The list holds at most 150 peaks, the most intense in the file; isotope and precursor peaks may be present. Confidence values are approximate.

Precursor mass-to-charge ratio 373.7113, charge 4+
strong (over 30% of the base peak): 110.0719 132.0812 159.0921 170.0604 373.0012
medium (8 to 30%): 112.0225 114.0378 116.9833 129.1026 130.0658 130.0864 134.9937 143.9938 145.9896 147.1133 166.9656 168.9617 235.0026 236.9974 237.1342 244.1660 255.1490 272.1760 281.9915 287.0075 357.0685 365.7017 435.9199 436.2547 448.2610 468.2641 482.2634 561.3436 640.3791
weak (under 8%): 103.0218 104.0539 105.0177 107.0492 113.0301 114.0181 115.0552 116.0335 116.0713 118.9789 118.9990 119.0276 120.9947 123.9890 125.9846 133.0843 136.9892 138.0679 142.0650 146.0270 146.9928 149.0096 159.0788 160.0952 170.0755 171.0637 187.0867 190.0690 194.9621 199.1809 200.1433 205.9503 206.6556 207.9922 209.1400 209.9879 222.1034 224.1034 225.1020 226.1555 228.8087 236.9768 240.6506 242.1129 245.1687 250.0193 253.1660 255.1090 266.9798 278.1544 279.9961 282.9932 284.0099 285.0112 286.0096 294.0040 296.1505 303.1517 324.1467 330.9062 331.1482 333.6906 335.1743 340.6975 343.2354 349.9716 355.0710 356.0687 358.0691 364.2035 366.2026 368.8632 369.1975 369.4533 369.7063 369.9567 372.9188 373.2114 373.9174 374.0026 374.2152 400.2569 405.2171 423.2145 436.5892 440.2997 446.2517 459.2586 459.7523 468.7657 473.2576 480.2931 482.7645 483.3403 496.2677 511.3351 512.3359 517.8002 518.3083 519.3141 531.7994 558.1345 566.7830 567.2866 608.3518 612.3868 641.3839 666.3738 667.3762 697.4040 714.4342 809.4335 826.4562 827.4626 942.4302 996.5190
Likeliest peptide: WLRGLAEWHVPK [0.99]
Molecular formula: C72H106N20O15 | Theoretical neutral mass: 1490.8147 Da | Mass error: +1.0 ppm | Share of listed intensity explained: 25% | Bonds covered: 6 of 11 | Protein's organism: Mus musculus | Residues whose order the peaks leave open: L2-E7
Fragment assignments:
159.09  W immonium
110.07  H immonium
244.17  y(2)
129.10  y(1)-H2O
435.92  y(11)^3+
147.11  y(1)
272.18  a(2)
436.25  y(11)^3+ isotope
130.09  y(1)-NH3
226.16  y(2)-H2O
343.24  y(3)
369.45  precursor-NH3^4+
333.69  y(5)^2+
826.46  b(7)
436.59  y(11)^3+ 2nd isotope
240.65  y(4)^2+
440.30  int LRGL
809.43  b(7)-NH3
423.21  int WHV
369.71  precursor-NH3^4+ isotope
480.29  y(4)
666.37  y(5)
340.70  b(6)-NH3^2+
827.46  b(7) isotope
160.10  W immonium isotope
496.27  b(4)-NH3
405.22  b(7)-NH3^2+
667.38  y(5) isotope
245.17  y(2) isotope

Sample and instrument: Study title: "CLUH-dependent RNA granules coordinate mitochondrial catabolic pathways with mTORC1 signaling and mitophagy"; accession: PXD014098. Source species: Mus musculus. Sample details: material: primary hepatocytes; genotype: liver-specific Cluh knockout. The digestion used trypsin. Recorded with HCD fragmentation (instrument: Q Exactive).